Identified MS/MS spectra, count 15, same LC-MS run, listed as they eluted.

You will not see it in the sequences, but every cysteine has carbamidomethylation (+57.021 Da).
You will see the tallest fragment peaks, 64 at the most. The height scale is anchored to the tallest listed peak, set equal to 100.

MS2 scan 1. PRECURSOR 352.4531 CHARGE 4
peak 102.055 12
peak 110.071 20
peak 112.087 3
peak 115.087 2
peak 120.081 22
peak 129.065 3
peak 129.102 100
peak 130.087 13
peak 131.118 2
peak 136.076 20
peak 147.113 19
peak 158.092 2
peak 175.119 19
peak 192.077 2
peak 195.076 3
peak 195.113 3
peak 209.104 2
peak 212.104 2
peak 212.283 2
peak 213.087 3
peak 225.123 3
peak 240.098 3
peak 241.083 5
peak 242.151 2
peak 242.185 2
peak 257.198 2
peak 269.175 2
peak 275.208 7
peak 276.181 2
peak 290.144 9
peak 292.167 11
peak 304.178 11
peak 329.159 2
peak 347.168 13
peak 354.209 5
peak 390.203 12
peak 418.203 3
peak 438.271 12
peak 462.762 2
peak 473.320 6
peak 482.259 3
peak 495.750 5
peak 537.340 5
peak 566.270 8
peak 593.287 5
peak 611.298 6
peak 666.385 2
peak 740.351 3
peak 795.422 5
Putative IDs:
1) LQEIKEEVYKK 99%
What each peak is: 147.113: y1 | 275.208: y2 | 438.271: y3 | 537.340: y4 | 269.175: y4^2 | 666.385: y5 | 795.422: y6 | 292.167: y9^4 | 242.151: b2 | 129.102: y1-H2O | 130.087: y1-NH3 | 257.198: y2-H2O | 225.123: b2-NH3 | 102.055: E immonium | 136.076: Y immonium

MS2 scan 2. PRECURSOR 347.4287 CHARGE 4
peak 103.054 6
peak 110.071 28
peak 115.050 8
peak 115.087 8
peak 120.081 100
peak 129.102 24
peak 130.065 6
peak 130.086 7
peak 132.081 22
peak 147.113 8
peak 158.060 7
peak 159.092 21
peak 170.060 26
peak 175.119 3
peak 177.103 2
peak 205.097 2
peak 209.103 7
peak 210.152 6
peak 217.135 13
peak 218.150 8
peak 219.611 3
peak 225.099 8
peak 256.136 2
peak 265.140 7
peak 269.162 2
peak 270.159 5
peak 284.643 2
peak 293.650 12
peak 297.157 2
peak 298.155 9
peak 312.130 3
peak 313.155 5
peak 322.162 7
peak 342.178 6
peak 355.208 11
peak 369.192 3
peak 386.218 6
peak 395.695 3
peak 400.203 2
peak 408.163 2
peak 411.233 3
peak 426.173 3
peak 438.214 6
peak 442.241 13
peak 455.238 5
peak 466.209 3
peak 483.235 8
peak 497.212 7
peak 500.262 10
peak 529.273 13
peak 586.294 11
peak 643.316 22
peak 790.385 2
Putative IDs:
1) WKANPFGGSSHAK 99%
What each peak is: 147.113: y1 | 218.150: y2 | 355.208: y3 | 442.241: y4 | 529.273: y5 | 265.140: y5^2 | 586.294: y6 | 293.650: y6^2 | 643.316: y7 | 322.162: y7^2 | 790.385: y8 | 395.695: y8^2 | 386.218: b3 | 500.262: b4 | 129.102: y1-H2O | 130.086: y1-NH3 | 256.136: y5-H2O^2 | 284.643: y6-H2O^2 | 313.155: y7-H2O^2 | 298.155: b2-NH3 | 369.192: b3-NH3 | 483.235: b4-NH3 | 115.050: GG internal | 177.103: FG-CO internal | 205.097: FG internal | 209.103: HA internal | 225.099: SH internal | 312.130: SSH internal | 411.233: KANP internal | 110.071: H immonium | 120.081: F immonium | 159.092: W immonium

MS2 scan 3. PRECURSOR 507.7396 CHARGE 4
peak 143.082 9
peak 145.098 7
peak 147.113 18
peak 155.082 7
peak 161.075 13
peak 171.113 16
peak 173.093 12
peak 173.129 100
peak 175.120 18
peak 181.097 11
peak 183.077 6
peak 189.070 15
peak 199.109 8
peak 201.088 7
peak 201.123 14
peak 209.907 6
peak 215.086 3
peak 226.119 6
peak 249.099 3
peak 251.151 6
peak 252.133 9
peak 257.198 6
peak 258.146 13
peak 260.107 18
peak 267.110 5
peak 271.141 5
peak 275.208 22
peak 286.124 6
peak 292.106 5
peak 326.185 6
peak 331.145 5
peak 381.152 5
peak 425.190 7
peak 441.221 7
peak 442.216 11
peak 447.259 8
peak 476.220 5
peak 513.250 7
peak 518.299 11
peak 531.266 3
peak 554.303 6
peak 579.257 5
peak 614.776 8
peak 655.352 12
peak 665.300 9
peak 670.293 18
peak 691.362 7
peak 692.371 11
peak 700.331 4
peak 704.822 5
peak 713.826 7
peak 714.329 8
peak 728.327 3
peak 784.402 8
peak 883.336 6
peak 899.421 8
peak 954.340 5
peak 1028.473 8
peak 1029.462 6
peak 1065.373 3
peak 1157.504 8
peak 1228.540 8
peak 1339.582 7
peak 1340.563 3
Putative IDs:
1) SLGMAAAPTAEEDEHAGDKK 99%
What each peak is: 147.113: y1 | 275.208: y2 | 447.259: y4 | 518.299: y5 | 655.352: y6 | 784.402: y7 | 899.421: y8 | 1028.473: y9 | 1157.504: y10 | 579.257: y10^2 | 1228.540: y11 | 614.776: y11^2 | 665.300: y12^2 | 713.826: y13^2 | 476.220: y13^3 | 201.123: b2 | 258.146: b3 | 531.266: b6 | 257.198: y2-H2O | 704.822: y13-H2O^2 | 442.216: b5-H2O | 513.250: b6-H2O | 173.129: a2 | 143.082: AA internal | 145.098: TA-CO internal | 155.082: TA-H2O internal | 161.075: GM-CO internal | 171.113: LG internal | 173.093: TA internal | 181.097: PT-H2O internal | 183.077: AE-H2O internal | 189.070: GM internal | 199.109: PT internal | 201.088: AE internal | 249.099: EH-H2O internal | 260.107: GMA internal | 267.110: EH internal | 331.145: GMAA internal | 381.152: HAGD internal | 714.329: y13^2+i

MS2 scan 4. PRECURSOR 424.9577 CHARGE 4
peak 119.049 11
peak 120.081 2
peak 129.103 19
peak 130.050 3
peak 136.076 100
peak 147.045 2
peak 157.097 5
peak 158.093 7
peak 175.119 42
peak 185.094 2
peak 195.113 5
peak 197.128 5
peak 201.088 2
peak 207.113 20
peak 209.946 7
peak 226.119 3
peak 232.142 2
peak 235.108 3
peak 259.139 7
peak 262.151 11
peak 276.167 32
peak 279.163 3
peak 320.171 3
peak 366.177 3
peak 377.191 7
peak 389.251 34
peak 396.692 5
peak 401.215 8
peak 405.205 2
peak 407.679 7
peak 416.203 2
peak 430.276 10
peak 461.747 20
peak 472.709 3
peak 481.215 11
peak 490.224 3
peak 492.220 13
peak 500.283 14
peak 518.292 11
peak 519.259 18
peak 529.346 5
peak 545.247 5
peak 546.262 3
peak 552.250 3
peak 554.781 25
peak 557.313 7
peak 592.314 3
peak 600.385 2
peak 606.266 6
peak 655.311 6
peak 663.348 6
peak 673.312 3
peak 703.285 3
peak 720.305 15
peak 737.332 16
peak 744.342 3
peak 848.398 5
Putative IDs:
1) RYGDNNKMEAELTR 99%
What each peak is: 175.119: y1 | 276.167: y2 | 389.251: y3 | 518.292: y4 | 320.171: b2 | 377.191: b3 | 492.220: b4 | 606.266: b5 | 720.305: b6 | 848.398: b7 | 490.224: b8^2 | 158.093: y1-NH3 | 259.139: y2-NH3 | 500.283: y4-H2O | 416.203: y7-H2O^2 | 703.285: b6-NH3 | 481.215: b8-H2O^2 | 201.088: EA internal | 136.076: Y immonium
Apparently also in the isolation window: RAMGEQAVALAR (3+), giving 430.276: y4 | 529.346: y5 | 545.247: b5 | 600.385: y6 | 673.312: b6 | 744.342: b7

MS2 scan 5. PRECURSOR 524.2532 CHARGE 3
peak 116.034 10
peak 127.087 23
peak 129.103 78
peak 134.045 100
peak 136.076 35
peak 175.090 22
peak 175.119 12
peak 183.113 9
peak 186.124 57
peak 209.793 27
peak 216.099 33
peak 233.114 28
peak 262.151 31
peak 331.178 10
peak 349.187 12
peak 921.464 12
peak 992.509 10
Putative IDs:
1) GKYTEKDVAMSQVD 90%
What each peak is: 134.045: y1 | 233.114: y2 | 186.124: b2 | 349.187: b3 | 921.464: b8 | 992.509: b9 | 116.034: y1-H2O | 331.178: b3-H2O | 216.099: SQ internal | 136.076: Y immonium

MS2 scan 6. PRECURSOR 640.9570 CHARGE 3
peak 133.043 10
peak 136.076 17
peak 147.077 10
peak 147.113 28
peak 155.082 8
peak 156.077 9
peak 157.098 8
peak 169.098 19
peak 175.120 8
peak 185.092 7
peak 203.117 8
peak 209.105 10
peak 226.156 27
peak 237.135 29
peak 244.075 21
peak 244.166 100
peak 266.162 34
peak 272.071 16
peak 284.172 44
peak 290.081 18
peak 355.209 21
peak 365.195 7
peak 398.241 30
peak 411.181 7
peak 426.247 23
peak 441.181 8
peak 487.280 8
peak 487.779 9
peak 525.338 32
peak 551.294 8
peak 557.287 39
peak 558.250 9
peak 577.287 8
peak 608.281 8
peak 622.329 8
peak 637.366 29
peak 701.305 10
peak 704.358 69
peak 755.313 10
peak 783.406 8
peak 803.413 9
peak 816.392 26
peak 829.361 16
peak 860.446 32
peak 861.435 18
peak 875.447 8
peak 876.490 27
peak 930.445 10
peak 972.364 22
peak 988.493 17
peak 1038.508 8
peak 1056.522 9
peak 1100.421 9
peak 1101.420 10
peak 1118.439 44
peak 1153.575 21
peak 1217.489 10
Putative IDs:
1) ECPRETCGAGVFMAAHK 99%
What each peak is: 147.113: y1 | 284.172: y2 | 355.209: y3 | 426.247: y4 | 557.287: y5 | 704.358: y6 | 860.446: y8 | 988.493: y10 | 816.392: y15^2 | 290.081: b2 | 1118.439: b10 | 266.162: y2-H2O | 272.071: b2-H2O | 755.313: b6-H2O | 972.364: b8-H2O | 1100.421: b10-H2O | 1101.420: b10-NH3 | 157.098: GV internal | 209.105: AH internal | 411.181: MAAH internal | 701.305: PRETCG internal | 133.043: C(cam) immonium
Apparently also in the isolation window: KPCIVYNYPK (2+), giving 226.156: b2 | 244.166: y2 | 783.406: y6 | 875.447: b7 | 1038.508: b8 | 1056.522: y8 | 1153.575: y9

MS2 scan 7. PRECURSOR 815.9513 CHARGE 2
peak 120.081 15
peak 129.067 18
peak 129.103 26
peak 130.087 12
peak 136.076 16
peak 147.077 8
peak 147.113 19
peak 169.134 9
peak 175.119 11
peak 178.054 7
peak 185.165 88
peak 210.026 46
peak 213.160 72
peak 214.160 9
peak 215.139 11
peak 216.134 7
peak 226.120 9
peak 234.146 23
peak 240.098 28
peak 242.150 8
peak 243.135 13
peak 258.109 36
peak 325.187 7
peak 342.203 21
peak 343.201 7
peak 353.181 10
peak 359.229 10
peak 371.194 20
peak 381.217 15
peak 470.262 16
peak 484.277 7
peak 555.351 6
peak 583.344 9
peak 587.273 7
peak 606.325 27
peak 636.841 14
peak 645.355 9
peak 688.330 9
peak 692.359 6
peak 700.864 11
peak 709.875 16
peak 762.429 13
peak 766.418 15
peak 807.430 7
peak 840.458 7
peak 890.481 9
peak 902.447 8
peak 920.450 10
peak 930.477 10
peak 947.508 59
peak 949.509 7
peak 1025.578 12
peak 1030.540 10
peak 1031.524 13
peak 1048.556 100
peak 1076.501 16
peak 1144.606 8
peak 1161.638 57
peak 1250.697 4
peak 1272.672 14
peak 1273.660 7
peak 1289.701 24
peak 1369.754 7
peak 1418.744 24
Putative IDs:
1) VLEQLTGQRPQFSK 99%
What each peak is: 147.113: y1 | 234.146: y2 | 381.217: y3 | 606.325: y5 | 762.429: y6 | 890.481: y7 | 947.508: y8 | 1048.556: y9 | 1161.638: y10 | 1289.701: y11 | 645.355: y11^2 | 1418.744: y12 | 709.875: y12^2 | 766.418: y13^2 | 213.160: b2 | 342.203: b3 | 470.262: b4 | 583.344: b5 | 1025.578: b9 | 1250.697: b11 | 129.103: y1-H2O | 130.087: y1-NH3 | 216.134: y2-H2O | 930.477: y8-NH3 | 1030.540: y9-H2O | 1031.524: y9-NH3 | 1144.606: y10-NH3 | 1272.672: y11-NH3 | 636.841: y11-NH3^2 | 700.864: y12-H2O^2 | 185.165: a2 | 555.351: a5 | 807.430: p-NH3^2 | 215.139: LT internal | 226.120: PQ internal | 240.098: EQ-H2O internal | 242.150: QL internal | 243.135: LE internal | 258.109: EQ internal | 325.187: QLT-H2O internal | 343.201: QLT internal | 353.181: LEQ-H2O internal | 371.194: LEQ internal | 484.277: LEQL internal | 120.081: F immonium

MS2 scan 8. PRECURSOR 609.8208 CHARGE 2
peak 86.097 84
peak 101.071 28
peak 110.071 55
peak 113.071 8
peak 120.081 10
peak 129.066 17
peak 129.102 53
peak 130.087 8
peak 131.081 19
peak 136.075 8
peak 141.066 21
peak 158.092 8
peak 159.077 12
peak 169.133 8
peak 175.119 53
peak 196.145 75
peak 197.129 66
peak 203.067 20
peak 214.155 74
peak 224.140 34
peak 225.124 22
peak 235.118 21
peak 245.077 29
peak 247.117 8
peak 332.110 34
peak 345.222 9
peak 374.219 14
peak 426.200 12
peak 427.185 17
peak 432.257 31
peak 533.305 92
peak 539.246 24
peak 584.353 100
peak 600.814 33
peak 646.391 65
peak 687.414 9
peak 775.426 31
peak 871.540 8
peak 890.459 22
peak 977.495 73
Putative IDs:
1) QLSDEITSGLR 99%
What each peak is: 175.119: y1 | 345.222: y3 | 432.257: y4 | 533.305: y5 | 646.391: y6 | 775.426: y7 | 890.459: y8 | 977.495: y9 | 158.092: y1-NH3 | 224.140: b2-H2O | 225.124: b2-NH3 | 426.200: b4-H2O | 427.185: b4-NH3 | 101.071: a1 | 214.155: a2 | 600.814: p-H2O^2 | 203.067: SD internal | 245.077: DE internal | 332.110: SDE internal | 86.097: L/I immonium

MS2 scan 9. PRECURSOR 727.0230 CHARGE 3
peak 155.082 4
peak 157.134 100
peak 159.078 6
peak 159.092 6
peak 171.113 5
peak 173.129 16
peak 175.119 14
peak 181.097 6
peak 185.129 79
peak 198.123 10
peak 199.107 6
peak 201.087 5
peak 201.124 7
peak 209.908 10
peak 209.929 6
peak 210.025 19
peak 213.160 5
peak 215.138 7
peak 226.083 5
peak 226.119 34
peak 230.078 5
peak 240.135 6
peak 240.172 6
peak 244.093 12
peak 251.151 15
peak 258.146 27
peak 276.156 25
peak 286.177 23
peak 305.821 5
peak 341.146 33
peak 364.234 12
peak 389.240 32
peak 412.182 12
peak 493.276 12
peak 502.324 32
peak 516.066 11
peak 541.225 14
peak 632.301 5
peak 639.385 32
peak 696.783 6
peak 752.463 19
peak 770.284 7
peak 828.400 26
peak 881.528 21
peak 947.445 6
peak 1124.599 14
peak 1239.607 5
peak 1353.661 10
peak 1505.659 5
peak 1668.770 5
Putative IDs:
1) ALTPQDAENDNEELHLIEK 99%
What each peak is: 276.156: y2 | 389.240: y3 | 502.324: y4 | 639.385: y5 | 752.463: y6 | 1124.599: y9 | 1239.607: y10 | 1353.661: y11 | 1668.770: y14 | 947.445: y16^2 | 185.129: b2 | 286.177: b3 | 258.146: y2-H2O | 493.276: b5-H2O | 157.134: a2 | 171.113: TP-CO internal | 181.097: TP-H2O internal | 198.123: PQ-CO internal | 199.107: TP internal | 201.087: AE internal | 215.138: LT internal | 226.119: PQ internal | 230.078: ND internal | 244.093: QD internal | 251.151: LH internal | 341.146: PQD internal | 364.234: LHL internal | 412.182: PQDA internal | 541.225: PQDAE internal

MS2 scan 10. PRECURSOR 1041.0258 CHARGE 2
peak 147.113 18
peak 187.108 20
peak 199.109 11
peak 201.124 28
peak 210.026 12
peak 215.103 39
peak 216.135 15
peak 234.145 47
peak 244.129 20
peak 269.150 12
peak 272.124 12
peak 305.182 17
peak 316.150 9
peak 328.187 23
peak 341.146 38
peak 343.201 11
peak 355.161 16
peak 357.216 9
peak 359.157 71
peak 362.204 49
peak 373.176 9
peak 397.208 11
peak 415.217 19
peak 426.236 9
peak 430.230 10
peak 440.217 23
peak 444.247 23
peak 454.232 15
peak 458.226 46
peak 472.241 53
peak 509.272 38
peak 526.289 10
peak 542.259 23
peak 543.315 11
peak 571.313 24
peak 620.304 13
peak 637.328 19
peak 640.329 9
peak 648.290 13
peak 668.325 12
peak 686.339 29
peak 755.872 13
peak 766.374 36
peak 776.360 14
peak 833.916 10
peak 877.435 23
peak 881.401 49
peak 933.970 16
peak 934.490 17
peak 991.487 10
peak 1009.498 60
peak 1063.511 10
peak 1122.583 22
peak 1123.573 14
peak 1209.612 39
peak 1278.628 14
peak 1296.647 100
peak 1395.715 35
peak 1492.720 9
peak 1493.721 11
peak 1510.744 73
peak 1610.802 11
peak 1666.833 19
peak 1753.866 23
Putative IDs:
1) VDISGVDVSSIKDEQFGASK 99%
What each peak is: 147.113: y1 | 234.145: y2 | 305.182: y3 | 362.204: y4 | 509.272: y5 | 637.328: y6 | 766.374: y7 | 881.401: y8 | 1009.498: y9 | 1122.583: y10 | 1209.612: y11 | 1296.647: y12 | 1395.715: y13 | 1510.744: y14 | 755.872: y14^2 | 1666.833: y16 | 833.916: y16^2 | 1753.866: y17 | 877.435: y17^2 | 933.970: y18^2 | 991.487: y19^2 | 215.103: b2 | 328.187: b3 | 415.217: b4 | 472.241: b5 | 571.313: b6 | 686.339: b7 | 216.135: y2-H2O | 620.304: y6-NH3 | 1278.628: y12-H2O | 1492.720: y14-H2O | 1493.721: y14-NH3 | 397.208: b4-H2O | 454.232: b5-H2O | 668.325: b7-H2O | 187.108: a2 | 444.247: a5 | 543.315: a6 | 201.124: IS internal | 244.129: KD internal | 272.124: GVD internal | 316.150: DIS internal | 357.216: IKD internal | 359.157: SGVD internal

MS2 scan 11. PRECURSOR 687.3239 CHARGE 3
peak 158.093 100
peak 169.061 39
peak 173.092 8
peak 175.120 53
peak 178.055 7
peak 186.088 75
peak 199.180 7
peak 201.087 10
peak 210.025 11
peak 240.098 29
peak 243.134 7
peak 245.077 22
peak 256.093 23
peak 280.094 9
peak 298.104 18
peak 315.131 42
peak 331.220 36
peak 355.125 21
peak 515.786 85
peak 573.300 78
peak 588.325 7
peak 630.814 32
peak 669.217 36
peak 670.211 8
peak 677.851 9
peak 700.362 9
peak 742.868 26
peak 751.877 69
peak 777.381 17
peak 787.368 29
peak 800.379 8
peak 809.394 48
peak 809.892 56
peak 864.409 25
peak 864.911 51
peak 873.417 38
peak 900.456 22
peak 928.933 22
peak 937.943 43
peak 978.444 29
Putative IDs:
1) NAEQDELDDILSEQERR 99%
What each peak is: 175.120: y1 | 331.220: y2 | 588.325: y4 | 515.786: y8^2 | 573.300: y9^2 | 630.814: y10^2 | 751.877: y12^2 | 809.394: y13^2 | 873.417: y14^2 | 937.943: y15^2 | 186.088: b2 | 315.131: b3 | 787.368: y6-NH3 | 900.456: y7-NH3 | 742.868: y12-H2O^2 | 800.379: y13-H2O^2 | 864.409: y14-H2O^2 | 864.911: y14-NH3^2 | 928.933: y15-H2O^2 | 169.061: b2-NH3 | 298.104: b3-NH3 | 158.093: a2 | 173.092: AE-CO internal | 201.087: AE internal | 243.134: EL internal | 245.077: DE internal | 809.892: y13^2+i

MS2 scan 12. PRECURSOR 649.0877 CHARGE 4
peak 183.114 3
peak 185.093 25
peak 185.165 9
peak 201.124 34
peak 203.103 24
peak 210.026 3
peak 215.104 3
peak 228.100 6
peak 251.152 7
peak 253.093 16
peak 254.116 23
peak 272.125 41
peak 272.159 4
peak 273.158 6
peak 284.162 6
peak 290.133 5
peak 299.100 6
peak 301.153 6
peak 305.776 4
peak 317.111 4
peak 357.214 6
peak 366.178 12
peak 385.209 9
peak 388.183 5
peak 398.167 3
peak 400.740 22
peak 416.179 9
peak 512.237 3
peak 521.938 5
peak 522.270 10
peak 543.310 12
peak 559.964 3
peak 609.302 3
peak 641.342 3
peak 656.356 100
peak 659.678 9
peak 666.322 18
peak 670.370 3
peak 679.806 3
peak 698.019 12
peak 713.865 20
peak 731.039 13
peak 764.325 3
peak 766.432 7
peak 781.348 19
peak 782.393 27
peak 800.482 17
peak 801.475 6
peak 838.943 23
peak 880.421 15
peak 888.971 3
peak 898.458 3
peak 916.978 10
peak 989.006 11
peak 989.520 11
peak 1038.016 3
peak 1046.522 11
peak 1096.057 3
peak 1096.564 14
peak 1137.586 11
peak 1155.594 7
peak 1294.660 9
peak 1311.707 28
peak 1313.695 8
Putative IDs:
1) TTSIVDGSGVLHDPEGLDINELRR 99%
What each peak is: 800.482: y6 | 400.740: y6^2 | 543.310: y9^2 | 1311.707: y11 | 656.356: y11^2 | 713.865: y12^2 | 782.393: y13^2 | 521.938: y13^3 | 838.943: y14^2 | 916.978: y16^2 | 989.006: y18^2 | 659.678: y18^3 | 1046.522: y19^2 | 698.019: y19^3 | 1096.057: y20^2 | 731.039: y20^3 | 203.103: b2 | 290.133: b3 | 670.370: y5-NH3 | 898.458: y7-NH3 | 1294.660: y11-NH3 | 1038.016: y19-NH3^2 | 185.093: b2-H2O | 272.125: b3-H2O | 385.209: b4-H2O | 183.114: SI-H2O internal | 201.124: SI internal | 215.104: VD internal | 251.152: LH internal | 253.093: HD internal | 301.153: GSGV internal | 317.111: DGSG internal | 357.214: SGVL internal | 366.178: LHD internal | 512.237: PEGLD internal

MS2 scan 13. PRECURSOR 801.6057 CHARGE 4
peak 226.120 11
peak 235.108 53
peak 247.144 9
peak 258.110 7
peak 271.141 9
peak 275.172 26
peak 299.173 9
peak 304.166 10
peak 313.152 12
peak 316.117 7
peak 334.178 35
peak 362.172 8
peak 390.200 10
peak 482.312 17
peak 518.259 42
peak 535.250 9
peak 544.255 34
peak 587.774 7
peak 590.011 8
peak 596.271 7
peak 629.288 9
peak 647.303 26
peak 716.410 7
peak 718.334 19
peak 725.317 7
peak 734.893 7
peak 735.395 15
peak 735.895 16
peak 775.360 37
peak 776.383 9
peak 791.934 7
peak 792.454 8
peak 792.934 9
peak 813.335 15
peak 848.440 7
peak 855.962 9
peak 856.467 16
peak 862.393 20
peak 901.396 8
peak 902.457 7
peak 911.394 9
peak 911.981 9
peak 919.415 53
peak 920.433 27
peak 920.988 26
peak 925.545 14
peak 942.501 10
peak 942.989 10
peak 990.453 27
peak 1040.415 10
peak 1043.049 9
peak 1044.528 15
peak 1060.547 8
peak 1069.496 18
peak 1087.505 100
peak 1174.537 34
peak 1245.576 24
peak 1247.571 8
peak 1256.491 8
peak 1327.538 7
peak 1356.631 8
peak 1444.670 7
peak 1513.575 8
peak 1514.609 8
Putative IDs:
1) SFVFDEGEETDAEGFVAQASPAGSGAEGADGAK 99%
What each peak is: 275.172: y3 | 390.200: y4 | 518.259: y6 | 647.303: y7 | 718.334: y8 | 775.360: y9 | 862.393: y10 | 919.415: y11 | 990.453: y12 | 1087.505: y13 | 544.255: y13^2 | 1174.537: y14 | 587.774: y14^2 | 1245.576: y15 | 1444.670: y17 | 235.108: b2 | 334.178: b3 | 596.271: b5 | 725.317: b6 | 1040.415: b9 | 1256.491: b11 | 1327.538: b12 | 629.288: y7-H2O | 901.396: y11-H2O | 1069.496: y13-H2O | 535.250: y13-H2O^2 | 226.120: PAG internal | 247.144: FV internal | 258.110: AEG internal | 271.141: AQA internal | 299.173: VAQ internal | 304.166: GFV internal | 313.152: SPAG internal | 316.117: EGE internal | 362.172: VFD internal

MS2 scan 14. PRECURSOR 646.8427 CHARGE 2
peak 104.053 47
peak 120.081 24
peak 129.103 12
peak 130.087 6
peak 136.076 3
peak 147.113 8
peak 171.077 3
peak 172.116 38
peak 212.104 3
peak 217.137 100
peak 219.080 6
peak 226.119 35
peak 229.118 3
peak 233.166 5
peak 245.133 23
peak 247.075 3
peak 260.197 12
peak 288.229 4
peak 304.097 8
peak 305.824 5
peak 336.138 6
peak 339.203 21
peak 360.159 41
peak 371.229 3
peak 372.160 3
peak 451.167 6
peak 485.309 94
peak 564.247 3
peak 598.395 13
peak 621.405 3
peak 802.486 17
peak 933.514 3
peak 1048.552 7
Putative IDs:
1) MLDMGFLPQIK 99%
What each peak is: 147.113: y1 | 260.197: y2 | 485.309: y4 | 598.395: y5 | 802.486: y7 | 1048.552: y9 | 245.133: b2 | 360.159: b3 | 129.103: y1-H2O | 130.087: y1-NH3 | 371.229: y3-NH3 | 217.137: a2 | 219.080: DM-CO internal | 226.119: PQ internal | 229.118: LD internal | 247.075: DM internal | 304.097: DMG internal | 336.138: MGF internal | 339.203: LPQ internal | 451.167: DMGF internal | 104.053: M immonium | 120.081: F immonium

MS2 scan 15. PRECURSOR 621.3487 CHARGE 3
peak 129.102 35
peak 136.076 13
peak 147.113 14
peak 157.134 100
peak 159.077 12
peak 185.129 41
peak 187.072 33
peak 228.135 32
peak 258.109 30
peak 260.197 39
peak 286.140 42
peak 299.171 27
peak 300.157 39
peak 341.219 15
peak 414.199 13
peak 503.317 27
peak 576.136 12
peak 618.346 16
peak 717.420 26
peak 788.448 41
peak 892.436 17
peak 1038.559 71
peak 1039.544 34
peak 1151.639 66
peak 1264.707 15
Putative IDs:
1) LADAVQIISYAVDKDLK 99%
What each peak is: 147.113: y1 | 260.197: y2 | 503.317: y4 | 618.346: y5 | 717.420: y6 | 788.448: y7 | 1038.559: y9 | 1151.639: y10 | 1264.707: y11 | 185.129: b2 | 300.157: b3 | 129.102: y1-H2O | 157.134: a2 | 159.077: AD-CO internal | 187.072: AD internal | 228.135: VQ internal | 258.109: ADA internal | 286.140: DAV internal | 299.171: AVQ internal | 341.219: VQI internal | 414.199: DAVQ internal | 136.076: Y immonium

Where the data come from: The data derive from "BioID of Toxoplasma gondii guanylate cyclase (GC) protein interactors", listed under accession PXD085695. This one is from Toxoplasma gondii RH. The study looks for proteins that interact with the Toxoplasma gondii guanylate cyclase (GC) complex using BioID proximity labeling. Tachyzoites expressing endogenously tagged GC-BirA-3HA and parental untagged tachyzoites were labeled with biotin, and biotinylated proteins were captured on streptavidin beads and identified by LC-MS/MS, with two biological replicates per line. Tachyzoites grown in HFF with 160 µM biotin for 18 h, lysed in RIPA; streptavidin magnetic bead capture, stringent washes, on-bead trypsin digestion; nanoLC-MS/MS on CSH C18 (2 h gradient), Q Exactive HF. Sample conditions: strain: RH; material: tachyzoites (purified from human foreskin fibroblasts); treatment: biotin 160 µM; time: 18 h; medium: D10 medium on human foreskin fibroblasts; extract: streptavidin pull-down of biotinylated proteins, on-bead trypsin digest. Digest: trypsin.